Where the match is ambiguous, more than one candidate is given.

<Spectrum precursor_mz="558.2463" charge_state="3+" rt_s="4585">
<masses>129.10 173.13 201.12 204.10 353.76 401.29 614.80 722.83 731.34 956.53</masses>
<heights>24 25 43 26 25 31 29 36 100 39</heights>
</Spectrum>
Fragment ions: 401.29 y3 | 201.12 b2 | 956.53 y8-H3PO4 | 731.34 y12-H3PO4++ | 173.13 a2
Best match: LSEEC[+57.0215]NS[+79.9663]EKDLLR
Reliability: 0.90
Chemical formula: C64H110N19O29PS | Precursor mass error: -0.3 ppm | Cleavages seen: 2 of 12 | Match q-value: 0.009 | Source protein: Rab-3-interacting molecule unc-10 (unc-10, Q22366) | Residues: 523-535 | Protein's organism: Caenorhabditis elegans | Observed mass: 1671.717 Da

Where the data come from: Source organism: Caenorhabditis elegans. Sample conditions: material: whole animals, neuronal proteins labelled by TurboID; genotype: pan-neuronal pkc-1(A160E) gain of function; pan-neuronal TurboID; time: young adult; extract: streptavidin-enriched proteins, phosphopeptides. Protease for the digest: trypsin. Fragment spectra were generated by HCD and measured on Q Exactive HF.